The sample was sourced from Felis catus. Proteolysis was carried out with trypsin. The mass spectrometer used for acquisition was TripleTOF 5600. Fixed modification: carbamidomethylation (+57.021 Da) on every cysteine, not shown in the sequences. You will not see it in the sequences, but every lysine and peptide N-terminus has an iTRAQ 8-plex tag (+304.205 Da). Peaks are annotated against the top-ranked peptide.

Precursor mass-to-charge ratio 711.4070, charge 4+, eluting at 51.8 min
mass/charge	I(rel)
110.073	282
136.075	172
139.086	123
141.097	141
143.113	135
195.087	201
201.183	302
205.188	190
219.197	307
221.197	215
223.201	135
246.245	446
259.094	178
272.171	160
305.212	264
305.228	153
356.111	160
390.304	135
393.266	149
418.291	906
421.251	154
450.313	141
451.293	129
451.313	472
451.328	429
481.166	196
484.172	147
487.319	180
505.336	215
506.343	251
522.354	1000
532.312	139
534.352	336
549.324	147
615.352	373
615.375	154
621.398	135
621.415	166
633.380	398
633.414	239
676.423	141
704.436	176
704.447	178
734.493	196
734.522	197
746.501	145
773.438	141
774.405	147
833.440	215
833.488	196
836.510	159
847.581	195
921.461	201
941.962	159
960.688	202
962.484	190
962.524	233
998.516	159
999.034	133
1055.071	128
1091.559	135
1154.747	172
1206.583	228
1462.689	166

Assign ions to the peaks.
451.313 y_1 +K; 522.354 y_2 +A; 621.415 y_3 +V; 734.522 y_4 +L; 847.581 y_5 +L; 960.688 y_6 +L; 1154.747 y_8 +GH; 418.291 b_1 +I; 505.336 b_2 +S; 633.380 b_3 +Q; 704.436 b_4 +A; 962.524 b_6 +EE; 1091.559 b_7 +E; 1206.583 b_8 +D; 1462.689 b_10 +QQ; 941.962 b_14^2+; 998.516 b_15^2+ +L; 1055.071 b_16^2+ +L; 487.319 b_2-H2O; 615.375 b_3-H2O; 390.304 a_1; 195.087 internal GH; 259.094 internal EE; 110.073 H immonium; 305.212 tag ion

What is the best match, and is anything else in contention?
ISQAEEEDQQLLGHLLLVAK
Assignment confidence: 99%
Lower-ranked matches: none

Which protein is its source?
HIT domain-containing protein (SPAG8, A0ABI7X542), residues 132 to 151.

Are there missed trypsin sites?
There are none.

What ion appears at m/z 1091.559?
That's b_7 at m/z 1091.559, in other words the first 7 residues (ISQAEEE), charge 1+.

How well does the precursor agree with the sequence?
A theoretical m/z of 711.4088 puts the error at -2.5 ppm.